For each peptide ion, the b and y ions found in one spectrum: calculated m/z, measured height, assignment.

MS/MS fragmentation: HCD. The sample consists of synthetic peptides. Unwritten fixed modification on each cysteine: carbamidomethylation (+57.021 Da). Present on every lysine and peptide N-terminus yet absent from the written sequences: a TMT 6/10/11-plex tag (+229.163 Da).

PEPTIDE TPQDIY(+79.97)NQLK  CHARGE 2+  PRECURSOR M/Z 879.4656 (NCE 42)
331.218 100 b1
376.276 99 y1
489.360 37 y2
556.329 14 b3
617.418 17 y3
671.356 63 b4
731.461 21 y4
784.440 12 b5
974.491 10 y5
1027.470 3 b6
1087.575 6 y6
1141.513 3 b7
1202.602 4 y7
1269.571 3 b8
1427.713 4 y9

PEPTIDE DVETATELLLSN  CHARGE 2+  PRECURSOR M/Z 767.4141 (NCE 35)
133.061 14 y1
220.093 25 y2
333.177 7 y3
345.197 7 b1
444.266 5 b2
573.308 12 b3
674.356 12 b4
745.393 30 b5
846.441 15 b6
975.483 100 b7
1088.567 56 b8
1201.651 14 b9

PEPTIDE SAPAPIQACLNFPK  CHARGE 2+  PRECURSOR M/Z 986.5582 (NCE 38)
317.202 38 b1
376.276 14 y1
388.239 54 b2
473.328 100 y2
485.292 9 b3
556.329 44 b4
620.397 19 y3
653.382 3 b5
708.897 2 y10^2+
734.440 13 y4
766.466 12 b6
792.942 2 y12^2+
847.524 7 y5
894.525 10 b7
965.562 6 b8
1007.555 8 y6
1078.592 7 y7
1125.592 4 b9
1206.650 5 y8
1238.677 2 b10
1352.719 6 b11
1416.787 5 y10
1499.788 2 b12
1584.877 3 y12

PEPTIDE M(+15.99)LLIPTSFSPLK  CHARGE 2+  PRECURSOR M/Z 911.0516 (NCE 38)
376.276 40 y1
377.206 22 b1
489.360 3 y2
490.290 26 b2
553.326 2 y8^2+
586.413 71 y3
603.374 50 b3
673.445 28 y4
716.458 32 b4
820.513 9 y5
907.545 13 y6
1001.590 1 b7
1008.593 5 y7
1105.646 100 y8
1218.729 10 y9
1235.691 1 b9
1331.814 4 y10
1444.898 2 y11

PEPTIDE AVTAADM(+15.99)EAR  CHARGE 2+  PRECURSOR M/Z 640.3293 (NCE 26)
175.119 24 y1
246.156 71 y2
301.207 29 b1
400.276 30 b2
501.323 8 b3
522.234 63 y4
572.361 10 b4
643.398 10 b5
758.425 100 b6
779.335 5 y7
880.383 21 y8
905.460 9 b7
979.451 26 y9
1034.503 41 b8